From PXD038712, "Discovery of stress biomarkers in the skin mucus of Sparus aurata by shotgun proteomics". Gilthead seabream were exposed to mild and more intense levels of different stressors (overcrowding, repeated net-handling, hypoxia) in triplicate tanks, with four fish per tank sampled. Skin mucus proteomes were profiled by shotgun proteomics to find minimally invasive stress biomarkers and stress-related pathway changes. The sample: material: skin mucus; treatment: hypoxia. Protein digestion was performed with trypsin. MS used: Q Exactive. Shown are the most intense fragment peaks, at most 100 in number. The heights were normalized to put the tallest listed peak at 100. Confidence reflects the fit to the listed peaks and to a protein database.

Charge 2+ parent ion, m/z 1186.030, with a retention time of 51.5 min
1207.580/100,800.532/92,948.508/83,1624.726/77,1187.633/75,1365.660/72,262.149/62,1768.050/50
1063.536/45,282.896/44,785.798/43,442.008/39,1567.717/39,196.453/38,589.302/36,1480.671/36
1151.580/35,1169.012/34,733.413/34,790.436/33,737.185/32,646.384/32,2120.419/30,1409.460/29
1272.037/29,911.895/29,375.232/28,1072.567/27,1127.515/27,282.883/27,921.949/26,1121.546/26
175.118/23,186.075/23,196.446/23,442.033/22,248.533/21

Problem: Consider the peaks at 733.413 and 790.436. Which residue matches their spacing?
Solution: The difference is 57.023, which corresponds to glycine (G), residue mass 57.021.

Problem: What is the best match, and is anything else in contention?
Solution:
  VTEGSDGTGSDGTGSDGTGSGTLLSR - 99%

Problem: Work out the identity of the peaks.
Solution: y1 175.118; y2 262.149; y3 375.232; y6 646.384; y7 733.413; y8 790.436; y10 948.508; y11 1063.536; y13 1207.580; y15 1365.660; y16 1480.671; y17 1567.717; y18 1624.726